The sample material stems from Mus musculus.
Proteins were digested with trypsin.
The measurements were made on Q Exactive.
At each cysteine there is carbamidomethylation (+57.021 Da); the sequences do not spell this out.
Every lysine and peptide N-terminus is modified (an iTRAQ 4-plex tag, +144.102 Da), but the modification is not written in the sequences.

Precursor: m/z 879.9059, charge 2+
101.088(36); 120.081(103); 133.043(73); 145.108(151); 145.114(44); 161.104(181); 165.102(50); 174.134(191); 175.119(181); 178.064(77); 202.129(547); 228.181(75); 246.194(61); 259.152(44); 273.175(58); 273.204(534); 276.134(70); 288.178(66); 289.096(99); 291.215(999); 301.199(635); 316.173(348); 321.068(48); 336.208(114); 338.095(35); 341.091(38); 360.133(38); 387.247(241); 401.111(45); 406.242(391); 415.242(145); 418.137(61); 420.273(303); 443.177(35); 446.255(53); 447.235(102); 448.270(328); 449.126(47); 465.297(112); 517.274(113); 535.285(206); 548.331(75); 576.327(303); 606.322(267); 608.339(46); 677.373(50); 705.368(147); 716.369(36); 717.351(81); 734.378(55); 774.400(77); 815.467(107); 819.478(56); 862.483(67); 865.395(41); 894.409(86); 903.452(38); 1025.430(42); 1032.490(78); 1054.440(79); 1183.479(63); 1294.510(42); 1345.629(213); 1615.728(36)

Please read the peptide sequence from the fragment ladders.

Since the precursor at m/z 879.9059 has charge 2+, its neutral mass is 1757.797 Da.

From a start of water plus a proton (19.018), the y ions read from the C-terminal end:
y1 291.215: +272.197 = K(+144.10)
y2 406.242: +115.027 = D
y3 535.285: +129.043 = E
y4 606.322: +71.037 = A
y5 734.378: +128.056 = Q
y6 894.409: +160.031 = C(+57.02)
y7 1054.440: +160.031 = C(+57.02)
y8 1183.479: +129.039 = E
Interval from the last y ion to the full peptide (MH+): 575.33 = an open gap

b ions read from the N-terminal end; the starting point is a proton (1.007):
b1 202.129: +201.122 = G with the terminal +144.10
b2 301.199: +99.070 = V
b3 448.270: +147.071 = F
b4 576.327: +128.057 = Q
b5 705.368: +129.041 = E
b6 865.395: +160.027 = C(+57.02)
b7 1025.430: +160.035 = C(+57.02)

Calculated mass 1757.796 Da; matched peptide GVFQECCQAEDK.

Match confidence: very high, 99%
Assignments: 120.08 is immonium F | 133.04 is immonium C(cam) | 145.11 is cleaved tag | 174.13 is a1 | 202.13 is b1 | 273.20 is a2 | 276.13 is internal FQ | 289.10 is internal CQ | 291.22 is y1 | 301.20 is b2 | 321.07 is internal CC | 360.13 is internal CQA | 406.24 is y2 | 418.14 is internal QEC | 420.27 is a3 | 448.27 is b3 | 449.13 is internal CCQ | 517.27 is y3-H2O | 535.29 is y3 | 548.33 is a4 | 576.33 is b4 | 606.32 is y4 | 677.37 is a5 | 705.37 is b5 | 716.37 is y5-H2O | 717.35 is y5-NH3 | 734.38 is y5 | 865.40 is b6 | 894.41 is y6 | 1025.43 is b7 | 1054.44 is y7 | 1183.48 is y8 | 1294.51 is y9-NH3